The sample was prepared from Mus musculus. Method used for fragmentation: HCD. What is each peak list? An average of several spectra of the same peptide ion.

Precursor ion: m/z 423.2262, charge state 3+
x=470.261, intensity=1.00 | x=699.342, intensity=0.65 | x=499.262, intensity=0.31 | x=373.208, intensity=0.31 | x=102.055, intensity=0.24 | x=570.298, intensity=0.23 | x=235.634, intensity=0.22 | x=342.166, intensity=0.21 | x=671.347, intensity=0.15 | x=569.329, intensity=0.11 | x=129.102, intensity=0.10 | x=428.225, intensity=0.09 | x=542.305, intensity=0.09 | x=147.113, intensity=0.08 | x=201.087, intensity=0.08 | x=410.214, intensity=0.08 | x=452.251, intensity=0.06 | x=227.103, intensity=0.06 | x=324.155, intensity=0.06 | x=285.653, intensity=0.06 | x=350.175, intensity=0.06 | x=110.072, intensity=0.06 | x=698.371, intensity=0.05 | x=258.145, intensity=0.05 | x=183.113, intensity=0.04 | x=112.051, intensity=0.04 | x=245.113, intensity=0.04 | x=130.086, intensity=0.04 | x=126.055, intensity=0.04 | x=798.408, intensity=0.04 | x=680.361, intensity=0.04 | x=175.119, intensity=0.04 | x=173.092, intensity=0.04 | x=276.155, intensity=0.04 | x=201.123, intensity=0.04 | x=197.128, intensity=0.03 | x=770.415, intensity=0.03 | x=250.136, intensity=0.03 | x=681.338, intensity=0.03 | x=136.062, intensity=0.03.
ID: QRADVEVPPEK
How sure: firm
Competing matches: none
Modifications: none; Elemental formula: C54H90N16O19; Calculated mass: 1266.6568 Da; Bonds covered: 6 of 10; Protein's organism: Mus musculus; Residues whose order the peaks leave open: Q1-V5
Fragment annotation: 102.055 (Imm-E), 129.102 (y(1)-H2O), 130.086 (y(1)-NH3), 147.113 (y(1)), 197.128 (internal VP), 227.103 (internal PE), 235.634 (y(4) 2+), 258.145 (y(2)-H2O), 276.155 (y(2)), 285.653 (b(5) 2+), 324.155 (internal PPE), 350.175 (b(6) 2+), 373.208 (y(3)), 452.251 (y(4)-H2O), 470.261 (y(4)), 542.305 (a(5)), 569.329 (y(5)), 570.298 (b(5)), 671.347 (a(6)), 680.361 (y(6)-H2O), 698.371 (y(6)), 699.342 (b(6)), 770.415 (a(7)), 798.408 (b(7))